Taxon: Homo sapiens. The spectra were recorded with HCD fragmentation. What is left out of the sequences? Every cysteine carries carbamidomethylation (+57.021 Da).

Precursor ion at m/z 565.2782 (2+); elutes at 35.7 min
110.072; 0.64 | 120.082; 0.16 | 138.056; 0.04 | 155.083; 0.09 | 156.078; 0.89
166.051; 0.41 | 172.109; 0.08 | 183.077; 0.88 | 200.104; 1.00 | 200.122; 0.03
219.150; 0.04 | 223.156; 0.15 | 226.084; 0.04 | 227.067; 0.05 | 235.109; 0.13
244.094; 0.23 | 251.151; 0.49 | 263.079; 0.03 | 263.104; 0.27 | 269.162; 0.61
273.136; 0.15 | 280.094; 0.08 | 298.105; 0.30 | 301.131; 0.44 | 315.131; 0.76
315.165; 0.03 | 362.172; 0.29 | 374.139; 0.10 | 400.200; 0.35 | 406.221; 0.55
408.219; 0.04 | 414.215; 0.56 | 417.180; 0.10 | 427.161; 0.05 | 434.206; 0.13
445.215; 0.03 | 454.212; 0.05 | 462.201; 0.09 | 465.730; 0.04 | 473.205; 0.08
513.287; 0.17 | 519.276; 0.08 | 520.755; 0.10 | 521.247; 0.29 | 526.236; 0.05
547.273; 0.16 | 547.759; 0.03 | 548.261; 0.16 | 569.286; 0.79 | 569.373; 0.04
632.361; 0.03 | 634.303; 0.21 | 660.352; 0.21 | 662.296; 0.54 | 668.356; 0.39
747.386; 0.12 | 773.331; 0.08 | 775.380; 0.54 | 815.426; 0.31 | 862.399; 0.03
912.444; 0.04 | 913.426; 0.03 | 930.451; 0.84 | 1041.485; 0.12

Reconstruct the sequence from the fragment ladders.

Precursor at m/z 565.2782 and 2+, hence neutral mass 1128.542 Da.

The y-ion series, read from the C-terminus, with a start of 19.018 (water plus a proton):
y1 156.078: +137.060 = H
y2 269.162: +113.084 = L/I
y3 406.221: +137.059 = H
y4 569.286: +163.065 = Y
y5 668.356: +99.070 = V
y6 815.426: +147.070 = F
y7 930.451: +115.025 = D
Difference between MH+ and the last y ion: 199.10 = a gap, perhaps A + Q

b series from the N-terminal end, starting value H+ (1.007):
b2 200.104: +199.097 = a gap, perhaps A + Q
b3 315.131: +115.027 = D
b4 462.201: +147.070 = F

These singly charged ions give only part of the sequence: [199.097 Da]DFVYHLH. I and L are not distinguished.

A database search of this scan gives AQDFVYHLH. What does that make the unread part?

AQ weighs 199.096, for the gap of 199.097.
The peptide's calculated mass is 1128.535 Da.

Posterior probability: 0.99
Fragment assignments: 156.078 = y1+, 269.162 = y2+, 406.221 = y3+, 569.286 = y4+, 668.356 = y5+, 815.426 = y6+, 408.219 = y6++, 930.451 = y7+, 465.730 = y7++, 200.104 = b2+, 315.131 = b3+, 462.201 = b4+, 251.151 = y2-H2O+, 912.444 = y7-H2O+, 1041.485 = y8-NH3+, 520.755 = y8-H2O++, 521.247 = y8-NH3++, 183.077 = b2-NH3+, 298.105 = b3-NH3+, 172.109 = a2+, 434.206 = a4+, 235.109 = internal DF-CO, 244.094 = internal QD, 263.104 = internal DF, 273.136 = internal YH-CO, 301.131 = internal YH, 362.172 = internal DFV, 400.200 = internal VYH, 414.215 = internal YHL, 513.287 = internal VYHL, 547.273 = internal FVYH, 110.072 = imm H, 120.082 = imm F